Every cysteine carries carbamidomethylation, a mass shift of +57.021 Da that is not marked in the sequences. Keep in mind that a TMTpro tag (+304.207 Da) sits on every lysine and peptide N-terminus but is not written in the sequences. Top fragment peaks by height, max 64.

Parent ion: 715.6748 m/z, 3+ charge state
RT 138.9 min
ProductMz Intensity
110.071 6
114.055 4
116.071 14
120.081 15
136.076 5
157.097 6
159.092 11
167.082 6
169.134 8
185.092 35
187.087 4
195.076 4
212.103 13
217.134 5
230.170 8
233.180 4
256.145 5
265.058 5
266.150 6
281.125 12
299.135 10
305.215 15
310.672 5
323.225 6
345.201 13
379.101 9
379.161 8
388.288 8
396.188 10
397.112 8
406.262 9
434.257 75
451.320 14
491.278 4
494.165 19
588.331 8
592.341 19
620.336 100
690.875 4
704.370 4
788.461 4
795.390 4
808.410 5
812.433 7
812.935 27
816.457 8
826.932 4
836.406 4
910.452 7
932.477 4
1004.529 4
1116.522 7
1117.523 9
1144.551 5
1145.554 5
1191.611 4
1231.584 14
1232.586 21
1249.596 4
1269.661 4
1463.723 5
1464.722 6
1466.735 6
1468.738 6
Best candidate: EWPVSSFNRPFPNS[Phospho]P (0.99)
PTMs: phosphorylation on S14
Molecular formula: C90[13C]7H139N22[15N]2O29P
Monoisotopic mass: 2144.0053 Da
Share of listed intensity explained: 63%
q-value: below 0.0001
Precursor neutral mass: 2144.003 Da
Order taken from the database: P3-V4, S5-R9, P10-F11, N13-S14
Assignments: 116.071: y1, 120.081: imm. F, 159.092: imm. W, 185.092: y2-H3PO4, 212.103: internal PN, 265.058: y2-H2O, 299.135: y3-H3PO4, 305.215: cleaved tag, 379.101: y3-H2O, 396.188: y4-H3PO4, 397.112: y3, 406.262: a1, 434.257: b1, 494.165: y4, 592.341: a2, 620.336: b2, 704.370: b9++, 788.461: a4, 816.457: b4, 910.452: y8-H3PO4, 1144.551: y10-H3PO4, 1145.554: y10-H3PO4 isotope, 1231.584: y11-H3PO4, 1232.586: y11-H3PO4 isotope

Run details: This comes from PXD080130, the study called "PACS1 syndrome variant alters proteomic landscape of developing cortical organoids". Sample organism: Homo sapiens. Organoids were sonicated and digested with trypsin on S-Traps, then labelled in five TMTpro 16-plexes with a pooled reference channel. Peptides were split for high-pH reverse-phase fractionation (8 fractions) and Fe-NTA phosphopeptide enrichment (5 fractions), then analysed on an Orbitrap Fusion Lumos. The enzyme used for digestion was trypsin. Instrument: Orbitrap Fusion Lumos; fragmentation: HCD.